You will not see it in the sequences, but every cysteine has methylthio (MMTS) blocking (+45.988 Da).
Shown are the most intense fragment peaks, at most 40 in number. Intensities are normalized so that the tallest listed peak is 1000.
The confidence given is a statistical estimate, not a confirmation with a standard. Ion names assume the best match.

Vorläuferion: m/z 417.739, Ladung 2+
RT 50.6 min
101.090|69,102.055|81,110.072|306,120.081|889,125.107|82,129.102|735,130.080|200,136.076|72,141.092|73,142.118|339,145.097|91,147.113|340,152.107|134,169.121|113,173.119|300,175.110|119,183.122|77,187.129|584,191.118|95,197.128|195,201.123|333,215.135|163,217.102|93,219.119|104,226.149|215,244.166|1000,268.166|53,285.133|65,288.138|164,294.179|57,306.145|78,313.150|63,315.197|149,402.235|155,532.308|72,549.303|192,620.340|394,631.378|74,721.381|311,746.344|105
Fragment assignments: 120.081 [Imm-F] | 129.102 [y1-H2O] | 147.113 [y1] | 197.128 [b2-H2O] | 244.166 [y2] | 268.166 [b3-H2O] | 306.145 [int. AFS] | 402.235 [y4] | 549.303 [y5] | 620.340 [y6] | 721.381 [y7]
Best match: LTAFSAPK
Confidence in the match: high
Also possible: none found
Modified residues: none
Formula: C39H63N9O11
Intensity explained: 50%
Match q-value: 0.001
Order not fixed by the main ion series: S5-A6

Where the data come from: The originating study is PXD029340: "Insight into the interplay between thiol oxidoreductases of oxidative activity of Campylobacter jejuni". Taxonomy: Campylobacter jejuni subsp. jejuni 81116. The sample was digested using trypsin. Mass spectrometer used: Q Exactive.